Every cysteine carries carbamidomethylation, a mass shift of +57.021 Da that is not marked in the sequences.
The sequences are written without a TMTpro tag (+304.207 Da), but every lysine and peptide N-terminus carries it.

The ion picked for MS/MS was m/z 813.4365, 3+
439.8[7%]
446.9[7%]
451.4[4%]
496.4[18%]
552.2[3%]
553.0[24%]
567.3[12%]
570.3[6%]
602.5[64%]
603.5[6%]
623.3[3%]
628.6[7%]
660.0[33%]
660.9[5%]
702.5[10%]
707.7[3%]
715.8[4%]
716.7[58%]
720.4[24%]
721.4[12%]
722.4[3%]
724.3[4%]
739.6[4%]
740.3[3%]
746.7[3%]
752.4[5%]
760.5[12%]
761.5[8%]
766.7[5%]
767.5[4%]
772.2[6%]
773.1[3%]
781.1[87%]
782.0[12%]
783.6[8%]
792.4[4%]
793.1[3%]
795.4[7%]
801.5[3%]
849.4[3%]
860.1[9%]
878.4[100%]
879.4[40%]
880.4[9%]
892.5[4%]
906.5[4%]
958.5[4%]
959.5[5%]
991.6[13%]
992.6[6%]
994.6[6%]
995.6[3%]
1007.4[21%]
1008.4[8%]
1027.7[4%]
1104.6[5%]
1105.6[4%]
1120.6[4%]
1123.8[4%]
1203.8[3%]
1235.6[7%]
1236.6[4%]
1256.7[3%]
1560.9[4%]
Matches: {"YVPR(+0.98)AVLVDLEP(+15.99)GTMDSVR": 0.50, "YVPR(+0.98)AVLVDLEPGTM(+15.99)DSVR": 0.35}
Annotated peaks (best match):
878.4,y8
781.1,b11(2+)
602.5,b8(2+)
716.7,b10(2+)
879.4,y8 iso1
660.0,b9(2+)
553.0,b7(2+)
1007.4,y9
496.4,b6(2+)
991.6,b6
567.3,b2
1008.4,y9 iso1
1235.6,y11
439.8,y8(2+)
446.9,b5(2+)
992.6,b6 iso1
1104.6,b7
724.3,y13(2+)
892.5,b5
1236.6,y11 iso1
1105.6,b7 iso1
1560.9,b11
1120.6,y10
1203.8,b8

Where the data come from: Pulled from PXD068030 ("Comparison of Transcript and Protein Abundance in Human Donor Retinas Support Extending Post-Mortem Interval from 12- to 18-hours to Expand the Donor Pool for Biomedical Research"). Sample organism: Homo sapiens. The sample: material: retina (macular punch inferior to fovea); mixed in multiplex: post-mortem interval 12 h and 18 h, 7 donors; fraction: high pH fraction 22% acetonitrile. Digestion: trypsin. Instrument used: Orbitrap Eclipse. Fragmentation used: CID. Low-resolution MS/MS; allow 0.5 m/z on fragment masses.